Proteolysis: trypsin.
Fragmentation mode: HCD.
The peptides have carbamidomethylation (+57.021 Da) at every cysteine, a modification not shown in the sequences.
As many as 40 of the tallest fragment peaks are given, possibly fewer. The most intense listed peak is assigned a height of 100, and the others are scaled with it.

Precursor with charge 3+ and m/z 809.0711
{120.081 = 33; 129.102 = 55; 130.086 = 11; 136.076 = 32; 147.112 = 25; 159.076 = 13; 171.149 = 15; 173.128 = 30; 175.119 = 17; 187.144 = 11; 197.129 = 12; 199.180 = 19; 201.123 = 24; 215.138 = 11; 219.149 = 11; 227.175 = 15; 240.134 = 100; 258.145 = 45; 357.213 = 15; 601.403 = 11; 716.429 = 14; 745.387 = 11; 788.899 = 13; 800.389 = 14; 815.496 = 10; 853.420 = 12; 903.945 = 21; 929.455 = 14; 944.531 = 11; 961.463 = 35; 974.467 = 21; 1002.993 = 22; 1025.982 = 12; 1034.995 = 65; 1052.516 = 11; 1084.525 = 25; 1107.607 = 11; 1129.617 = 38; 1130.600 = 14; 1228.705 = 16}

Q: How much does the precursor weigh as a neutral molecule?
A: 2424.191 Da, found by subtracting 1.00728 from the m/z and multiplying the difference by 3.

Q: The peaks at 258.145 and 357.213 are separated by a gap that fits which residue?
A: The residue matching the gap of 99.068 is valine (V), residue mass 99.068.

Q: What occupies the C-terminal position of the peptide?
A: Lysine (K).

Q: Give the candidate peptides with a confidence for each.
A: GTVVFDTESNM[Oxidation]VGQEVDVNKIK - 0.99

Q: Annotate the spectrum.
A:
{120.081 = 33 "imm(F)"; 129.102 = 55 "y1-H2O"; 130.086 = 11 "y1-NH3"; 136.076 = 32 "none"; 147.112 = 25 "y1"; 159.076 = 13 "b2"; 171.149 = 15 "none"; 173.128 = 30 "TV-CO internal"; 175.119 = 17 "none"; 187.144 = 11 "none"; 197.129 = 12 "none"; 199.180 = 19 "none"; 201.123 = 24 "TV internal"; 215.138 = 11 "none"; 219.149 = 11 "none"; 227.175 = 15 "none"; 240.134 = 100 "b3-H2O"; 258.145 = 45 "b3"; 357.213 = 15 "b4"; 601.403 = 11 "y5"; 716.429 = 14 "y6"; 745.387 = 11 "y13²⁺"; 788.899 = 13 "y14²⁺"; 800.389 = 14 "none"; 815.496 = 10 "y7"; 853.420 = 12 "y15²⁺"; 903.945 = 21 "y16²⁺"; 929.455 = 14 "y17-CH4SO²⁺"; 944.531 = 11 "y8"; 961.463 = 35 "y17²⁺"; 974.467 = 21 "none"; 1002.993 = 22 "y18-CH4SO²⁺"; 1025.982 = 12 "y18-H2O²⁺"; 1034.995 = 65 "y18²⁺"; 1052.516 = 11 "none"; 1084.525 = 25 "y19²⁺"; 1107.607 = 11 "none"; 1129.617 = 38 "y10"; 1130.600 = 14 "none"; 1228.705 = 16 "none"}